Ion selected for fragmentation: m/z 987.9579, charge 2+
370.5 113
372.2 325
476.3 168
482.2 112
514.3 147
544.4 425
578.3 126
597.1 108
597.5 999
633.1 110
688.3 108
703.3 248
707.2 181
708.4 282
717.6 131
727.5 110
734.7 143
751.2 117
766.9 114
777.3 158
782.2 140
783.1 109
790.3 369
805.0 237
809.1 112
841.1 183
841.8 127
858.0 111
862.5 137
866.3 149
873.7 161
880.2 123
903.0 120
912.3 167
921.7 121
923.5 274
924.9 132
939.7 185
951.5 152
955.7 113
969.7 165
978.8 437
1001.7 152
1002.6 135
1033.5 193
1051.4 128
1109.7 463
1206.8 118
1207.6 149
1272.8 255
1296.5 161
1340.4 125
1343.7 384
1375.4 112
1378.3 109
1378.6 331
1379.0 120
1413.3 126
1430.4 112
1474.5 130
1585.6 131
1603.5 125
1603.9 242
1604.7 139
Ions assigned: {"597.5": "y5", "1109.7": "y10", "978.8": "precursor-H2O++", "1343.7": "y12", "1378.6": "b14", "372.2": "y3", "708.4": "y6-NH3", "923.5": "b10", "1272.8": "y11", "703.3": "b8", "1603.9": "b16", "1033.5": "b11-H2O", "866.3": "b9", "1604.7": "b16 M+1", "1585.6": "b16-H2O", "1051.4": "b11"}
Interpretation: MPGGGTMAYGQQAQPQPQK
Match probability: 99%
PTMs: none
Elemental formula: C83H131N25O27S2
Calculated mass: 1973.9088 Da
Precursor mass error: -3.8 ppm
Backbone bonds with an ion: 7 of 18
Taxon: Prymnesium parvum

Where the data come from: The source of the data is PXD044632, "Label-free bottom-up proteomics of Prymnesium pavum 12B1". Organism: Prymnesium parvum. Experimental condition: strain: 12B1; material: lyophilized cell pellet; extract: tryptic peptides (urea/SDS lysate). Protein digestion was performed with trypsin. The mass spectrometer used was Orbitrap Fusion, with CID as the fragmentation method. Fragment tolerance: 0.5 m/z.